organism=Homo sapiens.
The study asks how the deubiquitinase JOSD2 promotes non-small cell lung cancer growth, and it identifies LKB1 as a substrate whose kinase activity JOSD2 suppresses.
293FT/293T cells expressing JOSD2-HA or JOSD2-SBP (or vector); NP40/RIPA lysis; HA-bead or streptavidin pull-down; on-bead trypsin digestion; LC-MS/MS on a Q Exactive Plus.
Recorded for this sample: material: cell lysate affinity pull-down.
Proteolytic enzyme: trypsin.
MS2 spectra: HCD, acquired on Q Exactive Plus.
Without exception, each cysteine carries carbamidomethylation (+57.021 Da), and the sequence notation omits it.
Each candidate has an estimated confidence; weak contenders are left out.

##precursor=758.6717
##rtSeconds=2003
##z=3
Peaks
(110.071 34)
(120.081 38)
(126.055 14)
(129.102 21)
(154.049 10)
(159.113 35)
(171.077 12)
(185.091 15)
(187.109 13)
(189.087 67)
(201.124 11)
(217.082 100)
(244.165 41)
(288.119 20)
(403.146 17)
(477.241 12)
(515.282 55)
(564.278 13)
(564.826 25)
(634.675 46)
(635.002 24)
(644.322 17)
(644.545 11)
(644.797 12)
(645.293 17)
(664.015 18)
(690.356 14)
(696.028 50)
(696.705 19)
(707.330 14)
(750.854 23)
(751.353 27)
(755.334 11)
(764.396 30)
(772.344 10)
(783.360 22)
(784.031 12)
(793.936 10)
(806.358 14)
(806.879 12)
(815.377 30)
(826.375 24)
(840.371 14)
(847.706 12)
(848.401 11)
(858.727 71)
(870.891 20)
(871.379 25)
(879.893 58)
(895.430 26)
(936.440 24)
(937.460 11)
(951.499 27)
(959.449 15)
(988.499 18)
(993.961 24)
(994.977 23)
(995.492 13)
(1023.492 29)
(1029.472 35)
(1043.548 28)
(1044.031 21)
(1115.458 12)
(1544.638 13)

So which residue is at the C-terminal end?
Lysine, K.

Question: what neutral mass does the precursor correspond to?
In daltons, 2272.993, from (m/z − 1.00728) × 3.

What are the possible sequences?
SEADLEESFNEHELEPSSPK
Confidence: 0.99

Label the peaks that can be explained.
mz,ion
110.071,imm(H)
120.081,imm(F)
129.102,y1-H2O
185.091,PS internal
189.087,a2
217.082,b2
244.165,y2
288.119,b3
403.146,b4
515.282,y5
644.322,y6
707.330,y12²⁺
750.854,y13²⁺
751.353,y13²⁺ 13C
806.358,y14-H2O²⁺
815.377,y14²⁺
870.891,y15-H2O²⁺
871.379,b15-H2O²⁺
879.893,y15²⁺
936.440,y16²⁺
993.961,y17²⁺
1023.492,y9
1029.472,y18²⁺